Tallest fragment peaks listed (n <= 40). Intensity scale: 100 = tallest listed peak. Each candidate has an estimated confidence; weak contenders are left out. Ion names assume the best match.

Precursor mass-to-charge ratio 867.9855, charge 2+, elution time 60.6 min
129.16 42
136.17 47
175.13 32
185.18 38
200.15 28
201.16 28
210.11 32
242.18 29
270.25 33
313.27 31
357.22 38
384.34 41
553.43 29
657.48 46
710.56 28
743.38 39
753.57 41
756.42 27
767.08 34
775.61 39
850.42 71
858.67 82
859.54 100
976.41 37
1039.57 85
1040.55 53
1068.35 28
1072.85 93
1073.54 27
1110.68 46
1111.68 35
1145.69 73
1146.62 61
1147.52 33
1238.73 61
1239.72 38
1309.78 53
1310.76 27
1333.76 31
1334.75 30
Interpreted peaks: 175.13 [y1]; 657.48 [y6]; 756.42 [y7]; 1039.57 [y10]; 1110.68 [y11]; 1238.73 [y13]; 1309.78 [y14]; 185.18 [b2]; 753.57 [b9]; 553.43 [y5-NH3]; 710.56 [y15-H2O(2+)]; 270.25 [a3]; 1040.55 [y10 isotope]; 1111.68 [y11 isotope]; 1239.72 [y13 isotope]; 1310.76 [y14 isotope]
Likeliest peptide: IAIQAGAAGIIVSNH(+15.99)GAR 70%

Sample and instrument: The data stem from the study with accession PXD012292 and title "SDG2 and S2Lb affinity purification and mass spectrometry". Source species: Arabidopsis thaliana. The sample: material: seedlings; time: 10 days old. Protease used: trypsin. Data acquired on Orbitrap Fusion. Fragment m/z values are accurate only to about 0.5.